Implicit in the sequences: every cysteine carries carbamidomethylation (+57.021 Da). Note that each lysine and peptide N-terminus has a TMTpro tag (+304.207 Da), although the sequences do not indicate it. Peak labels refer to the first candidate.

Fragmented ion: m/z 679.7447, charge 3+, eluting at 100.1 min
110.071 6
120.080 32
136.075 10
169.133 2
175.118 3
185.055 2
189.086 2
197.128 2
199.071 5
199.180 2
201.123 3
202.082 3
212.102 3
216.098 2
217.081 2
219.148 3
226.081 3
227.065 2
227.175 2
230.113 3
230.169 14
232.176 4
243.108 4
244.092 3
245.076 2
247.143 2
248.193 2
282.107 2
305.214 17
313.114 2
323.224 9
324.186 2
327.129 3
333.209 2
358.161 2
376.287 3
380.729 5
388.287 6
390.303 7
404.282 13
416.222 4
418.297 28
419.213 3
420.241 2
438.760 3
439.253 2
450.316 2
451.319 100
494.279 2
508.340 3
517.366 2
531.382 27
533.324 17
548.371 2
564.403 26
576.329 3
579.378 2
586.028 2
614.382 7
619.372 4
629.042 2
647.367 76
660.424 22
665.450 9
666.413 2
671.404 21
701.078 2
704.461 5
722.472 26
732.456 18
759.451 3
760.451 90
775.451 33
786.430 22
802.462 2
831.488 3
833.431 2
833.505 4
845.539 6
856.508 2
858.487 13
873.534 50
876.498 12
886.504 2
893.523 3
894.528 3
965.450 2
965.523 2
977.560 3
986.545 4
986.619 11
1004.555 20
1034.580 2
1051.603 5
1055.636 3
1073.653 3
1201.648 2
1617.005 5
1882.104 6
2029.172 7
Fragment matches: y(1) +K 451.319; y(2) +I 564.403; y(3) +T 665.450; y(4) +G 722.472; y(7) +SNQ 1051.603; b(1) +V 404.282; b(2) +E 533.324; b(3) +N 647.367; b(4) +L 760.451; b(5) +L 873.534; b(6) +L 986.619; b(7) +S 1073.653; y(4)-H2O 704.461; y(5)-NH3 833.505; y(7)-NH3 1034.580; b(5)-NH3 856.508; b(7)-H2O 1055.636; a(1) 376.287; a(3) 619.372; a(4) 732.456; a(5) 845.539; int(LL-CO) 199.180; int(LS) 201.123; int(SN) 202.082; int(EN-CO) 216.098; int(EN-H2O) 226.081; int(LL) 227.175; int(NQ) 243.108; int(EN) 244.092; cleaved tag 305.214
Proposed peptides:
#1 VENLLLSNQGTIK (0.99)
PTMs: only the fixed ones; Calculated mass: 2036.2127 Da; Mass error: -0.2 ppm; Intensity explained: 54%; Protein match: Cyclin-G-associated kinase (Gak, Q99KY4); Protein positions: 176-188; Measured neutral mass: 2036.212 Da; Order taken from the database: N8-Q9

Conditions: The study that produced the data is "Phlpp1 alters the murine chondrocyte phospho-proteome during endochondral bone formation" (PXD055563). The origin of the sample is Mus musculus. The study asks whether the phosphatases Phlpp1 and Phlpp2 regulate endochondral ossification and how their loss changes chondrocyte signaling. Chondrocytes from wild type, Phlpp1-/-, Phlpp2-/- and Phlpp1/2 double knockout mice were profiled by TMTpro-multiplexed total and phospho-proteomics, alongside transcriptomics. Sample details: material: chondrocytes; extract: total protein (unenriched); fraction: 03. Proteins were digested with trypsin. The instrument was Orbitrap Fusion Lumos.